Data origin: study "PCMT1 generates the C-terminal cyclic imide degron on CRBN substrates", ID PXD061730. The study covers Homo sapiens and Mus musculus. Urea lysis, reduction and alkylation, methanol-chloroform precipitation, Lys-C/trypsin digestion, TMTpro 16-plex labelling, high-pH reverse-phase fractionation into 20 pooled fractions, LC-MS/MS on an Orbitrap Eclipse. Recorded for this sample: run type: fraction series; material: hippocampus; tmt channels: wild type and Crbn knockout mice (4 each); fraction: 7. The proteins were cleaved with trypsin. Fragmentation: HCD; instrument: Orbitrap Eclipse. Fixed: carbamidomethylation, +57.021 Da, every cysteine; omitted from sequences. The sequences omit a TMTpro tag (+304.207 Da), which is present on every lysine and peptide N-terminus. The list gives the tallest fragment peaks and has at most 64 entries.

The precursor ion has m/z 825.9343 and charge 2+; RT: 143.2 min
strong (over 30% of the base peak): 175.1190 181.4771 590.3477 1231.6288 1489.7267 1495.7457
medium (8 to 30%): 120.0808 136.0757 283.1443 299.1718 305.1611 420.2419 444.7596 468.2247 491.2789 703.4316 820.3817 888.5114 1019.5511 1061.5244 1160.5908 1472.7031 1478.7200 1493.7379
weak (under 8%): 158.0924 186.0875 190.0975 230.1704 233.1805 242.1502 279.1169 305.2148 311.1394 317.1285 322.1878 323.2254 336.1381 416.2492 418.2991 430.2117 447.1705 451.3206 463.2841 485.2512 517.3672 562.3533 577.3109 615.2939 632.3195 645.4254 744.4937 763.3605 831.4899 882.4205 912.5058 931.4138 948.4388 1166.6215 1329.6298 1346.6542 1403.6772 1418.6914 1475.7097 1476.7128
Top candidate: DAVLQGMFYFR
Est. probability: 99%
Share of listed intensity explained: 63%
Bond coverage: 10 of 10
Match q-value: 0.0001
Neutral mass: 1649.854 Da
Order not shown by the fragments: none
Marked peaks: immonium F 120.0808 | immonium Y 136.0757 | y(1)-NH3 158.0924 | y(1) 175.1190 | internal-QG 186.0875 | internal-LQ 242.1502 | internal-MF 279.1169 | internal-FY-CO 283.1443 | internal-LQG 299.1718 | y(2)-NH3 305.1611 | tag ion 305.2148 | internal-FY 311.1394 | internal-QGM 317.1285 | y(2) 322.1878 | internal-GMF 336.1381 | b(1) 420.2419 | internal-LQGM 430.2117 | a(2) 463.2841 | y(3)-NH3 468.2247 | y(3) 485.2512 | b(2) 491.2789 | a(3) 562.3533 | b(3) 590.3477 | y(4)-NH3 615.2939 | y(4) 632.3195 | b(4) 703.4316 | y(5) 763.3605 | y(6) 820.3817 | b(5) 831.4899 | b(6) 888.5114 | y(7)-NH3 931.4138 | y(7) 948.4388 | b(7) 1019.5511 | y(8) 1061.5244 | y(9) 1160.5908 | b(8) 1166.6215 | y(10) 1231.6288